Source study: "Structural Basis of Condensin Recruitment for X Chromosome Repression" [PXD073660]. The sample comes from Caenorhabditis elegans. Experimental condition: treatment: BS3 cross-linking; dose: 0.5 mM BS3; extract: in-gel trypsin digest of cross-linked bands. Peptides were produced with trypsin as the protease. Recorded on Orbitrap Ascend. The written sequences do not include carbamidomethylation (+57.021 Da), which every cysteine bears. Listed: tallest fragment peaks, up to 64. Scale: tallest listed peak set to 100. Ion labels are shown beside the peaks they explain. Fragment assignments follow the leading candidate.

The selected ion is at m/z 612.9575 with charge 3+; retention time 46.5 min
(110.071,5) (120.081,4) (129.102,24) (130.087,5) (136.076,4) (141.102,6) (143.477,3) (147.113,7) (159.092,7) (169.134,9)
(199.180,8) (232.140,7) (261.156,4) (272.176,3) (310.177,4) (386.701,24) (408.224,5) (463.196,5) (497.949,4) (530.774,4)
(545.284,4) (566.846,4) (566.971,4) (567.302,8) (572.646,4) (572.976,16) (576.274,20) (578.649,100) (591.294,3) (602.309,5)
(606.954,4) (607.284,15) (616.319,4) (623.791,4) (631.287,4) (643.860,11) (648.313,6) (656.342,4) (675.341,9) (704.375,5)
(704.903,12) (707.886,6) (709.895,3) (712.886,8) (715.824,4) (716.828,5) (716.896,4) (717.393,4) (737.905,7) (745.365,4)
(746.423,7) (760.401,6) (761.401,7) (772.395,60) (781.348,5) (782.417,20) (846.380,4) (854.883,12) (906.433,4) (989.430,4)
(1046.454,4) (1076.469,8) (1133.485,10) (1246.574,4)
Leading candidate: no reliable match
Precursor neutral mass: 1835.851 Da